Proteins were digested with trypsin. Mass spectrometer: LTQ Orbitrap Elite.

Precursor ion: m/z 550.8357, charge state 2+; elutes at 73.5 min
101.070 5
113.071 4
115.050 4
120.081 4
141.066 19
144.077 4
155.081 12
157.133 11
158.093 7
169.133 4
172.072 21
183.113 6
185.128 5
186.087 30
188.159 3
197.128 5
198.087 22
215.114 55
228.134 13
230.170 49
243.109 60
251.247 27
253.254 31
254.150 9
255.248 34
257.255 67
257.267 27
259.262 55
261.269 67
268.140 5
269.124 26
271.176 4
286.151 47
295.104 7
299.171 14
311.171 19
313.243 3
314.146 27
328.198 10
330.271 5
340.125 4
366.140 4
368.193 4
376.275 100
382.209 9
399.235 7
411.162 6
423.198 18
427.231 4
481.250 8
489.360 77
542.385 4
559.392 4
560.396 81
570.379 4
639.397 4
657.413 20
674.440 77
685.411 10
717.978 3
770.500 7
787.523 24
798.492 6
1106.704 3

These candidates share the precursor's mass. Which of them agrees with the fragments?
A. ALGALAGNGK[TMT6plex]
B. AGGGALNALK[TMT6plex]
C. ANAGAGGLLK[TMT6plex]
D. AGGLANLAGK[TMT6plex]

B = AGGGALNALK[TMT6plex].

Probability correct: 99%
What each peak is: 101.070 [a2], 158.093 [a3], 172.072 [internal GGG], 186.087 [b3], 215.114 [a4], 230.170 [cleaved tag], 243.109 [b4], 286.151 [a5], 299.171 [internal ALN], 314.146 [b5], 376.275 [y1], 399.235 [a6], 427.231 [b6], 489.360 [y2], 542.385 [y3-18], 560.396 [y3], 657.413 [y4-17], 674.440 [y4], 770.500 [y5-17], 787.523 [y5]